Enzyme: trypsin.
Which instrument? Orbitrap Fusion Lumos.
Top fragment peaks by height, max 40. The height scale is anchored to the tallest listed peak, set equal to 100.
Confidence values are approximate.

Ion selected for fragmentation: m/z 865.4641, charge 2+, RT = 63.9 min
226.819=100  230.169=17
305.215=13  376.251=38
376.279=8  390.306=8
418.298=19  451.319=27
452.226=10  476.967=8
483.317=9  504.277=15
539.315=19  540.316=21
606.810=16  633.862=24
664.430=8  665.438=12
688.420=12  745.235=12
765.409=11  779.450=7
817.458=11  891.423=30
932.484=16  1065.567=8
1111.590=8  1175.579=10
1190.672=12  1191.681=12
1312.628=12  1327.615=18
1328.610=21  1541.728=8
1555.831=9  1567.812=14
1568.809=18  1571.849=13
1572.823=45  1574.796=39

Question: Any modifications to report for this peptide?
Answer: Yes, the peptide has a TMTpro tag on the N-terminus.

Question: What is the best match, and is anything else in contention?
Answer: [TMTpro]-LHQDDEIGMLVR
How sure: 99%

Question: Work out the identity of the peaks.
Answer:
m/z 418.30: b_1
m/z 932.48: y_8
m/z 606.81: b_8^2+
m/z 305.22: tag ion
m/z 688.42: y_6
m/z 1312.63: y_11
m/z 817.46: y_7
m/z 1175.58: y_10
m/z 390.31: a_1

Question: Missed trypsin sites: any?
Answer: None present.

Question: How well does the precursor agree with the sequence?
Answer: The calculated m/z equals 865.4649; accordingly, the error equals -1.0 ppm.